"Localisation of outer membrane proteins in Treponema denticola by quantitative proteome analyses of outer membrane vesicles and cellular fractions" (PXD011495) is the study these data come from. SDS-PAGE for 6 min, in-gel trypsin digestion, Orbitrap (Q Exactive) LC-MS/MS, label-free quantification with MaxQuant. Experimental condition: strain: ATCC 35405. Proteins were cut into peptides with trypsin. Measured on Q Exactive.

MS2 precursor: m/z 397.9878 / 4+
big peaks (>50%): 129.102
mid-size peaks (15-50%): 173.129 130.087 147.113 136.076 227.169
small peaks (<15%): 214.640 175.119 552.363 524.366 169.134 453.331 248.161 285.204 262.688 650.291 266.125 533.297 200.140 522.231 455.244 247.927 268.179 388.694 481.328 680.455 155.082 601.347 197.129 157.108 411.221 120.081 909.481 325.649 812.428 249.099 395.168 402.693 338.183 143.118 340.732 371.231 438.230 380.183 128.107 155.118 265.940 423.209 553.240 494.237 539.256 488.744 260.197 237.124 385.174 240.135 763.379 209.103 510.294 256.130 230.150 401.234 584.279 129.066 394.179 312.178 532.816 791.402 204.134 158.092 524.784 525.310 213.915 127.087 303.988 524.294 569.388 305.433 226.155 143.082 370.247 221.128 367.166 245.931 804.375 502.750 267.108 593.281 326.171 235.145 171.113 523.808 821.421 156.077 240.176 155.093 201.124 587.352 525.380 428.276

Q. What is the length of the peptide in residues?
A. Residues: 14.

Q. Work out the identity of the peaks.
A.
- y1-H2O, 129.102
- y1-NH3, 130.087
- y1, 147.113
- int PGT, 256.130
- y2, 260.197
- b2-NH3, 268.179
- b2, 285.204
- b6(2+), 340.732
- y3-H2O, 370.247
- y3-NH3, 371.231
- int PGTE, 385.174
- int EHQ, 395.168
- b11(3+), 401.234
- a4, 453.331
- y8(2+), 455.244
- b4, 481.328
- int PGTEH, 522.231
- b10-H2O(2+), 523.808
- a5, 524.366
- y4, 525.310
- b10(2+), 532.816
- b5, 552.363
- b11(2+), 601.347
- int PGTEHQ, 650.291
- b6, 680.455
- y7, 812.428
- y8, 909.481

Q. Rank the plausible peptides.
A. RKPVAKPGTEHQIK, confident, 99%

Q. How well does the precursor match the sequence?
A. theoretical_mz=397.9875; error=+0.7 ppm.

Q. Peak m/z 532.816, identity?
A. The peak at m/z 532.816 is the ion b10(2+), which here means the first 10 residues (RKPVAKPGTE), charge 2+.

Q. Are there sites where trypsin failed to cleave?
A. Missed sites: 1, after R1.

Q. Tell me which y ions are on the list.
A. y1, y2, y4, y7 and y8.